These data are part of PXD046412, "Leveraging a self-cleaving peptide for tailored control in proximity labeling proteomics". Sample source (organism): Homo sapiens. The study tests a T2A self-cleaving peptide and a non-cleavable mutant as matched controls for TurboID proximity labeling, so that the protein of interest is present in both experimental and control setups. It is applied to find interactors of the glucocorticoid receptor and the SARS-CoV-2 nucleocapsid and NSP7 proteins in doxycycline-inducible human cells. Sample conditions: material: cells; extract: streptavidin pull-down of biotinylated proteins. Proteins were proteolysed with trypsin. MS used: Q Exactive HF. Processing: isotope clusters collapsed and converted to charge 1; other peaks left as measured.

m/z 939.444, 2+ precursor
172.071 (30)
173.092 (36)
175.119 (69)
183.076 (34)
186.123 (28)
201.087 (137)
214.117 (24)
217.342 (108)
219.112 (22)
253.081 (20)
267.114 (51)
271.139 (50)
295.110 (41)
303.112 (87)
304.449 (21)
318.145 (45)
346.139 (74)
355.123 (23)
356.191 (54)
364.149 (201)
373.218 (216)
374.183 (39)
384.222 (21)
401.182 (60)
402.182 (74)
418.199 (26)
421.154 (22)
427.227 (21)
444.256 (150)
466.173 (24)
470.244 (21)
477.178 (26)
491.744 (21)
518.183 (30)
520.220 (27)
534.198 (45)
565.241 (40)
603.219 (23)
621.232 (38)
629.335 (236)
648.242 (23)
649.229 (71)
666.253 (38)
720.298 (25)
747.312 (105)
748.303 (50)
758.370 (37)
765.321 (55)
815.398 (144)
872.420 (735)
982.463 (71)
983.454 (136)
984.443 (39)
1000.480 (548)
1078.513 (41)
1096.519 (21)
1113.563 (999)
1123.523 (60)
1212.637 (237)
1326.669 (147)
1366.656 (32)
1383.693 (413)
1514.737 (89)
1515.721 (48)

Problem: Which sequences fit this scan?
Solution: EAYMGNVLQGGEGQAPTR
Match confidence: very strong

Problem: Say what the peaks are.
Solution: internal GN 172.071 | a2 173.092 | y1 175.119 | b2-H2O 183.076 | internal NV-CO 186.123 | b2 201.087 | internal NV 214.117 | internal YM-CO 267.114 | internal GNV 271.139 | internal YM 295.110 | internal MGN 303.112 | b3-H2O 346.139 | y3-NH3 356.191 | b3 364.149 | y3 373.218 | internal GNVL 384.222 | internal MGNV 402.182 | y4-NH3 427.227 | y4 444.256 | internal YMGN 466.173 | b4-H2O 477.178 | b5-H2O 534.198 | y6 629.335 | b6-H2O 648.242 | b6-NH3 649.229 | b6 666.253 | b7-H2O 747.312 | b7 765.321 | y8 815.398 | y9 872.420 | y10-H2O 982.463 | y10-NH3 983.454 | y10 1000.480 | y11 1113.563 | y12 1212.637 | y13 1326.669 | y14-NH3 1366.656 | y14 1383.693 | y15 1514.737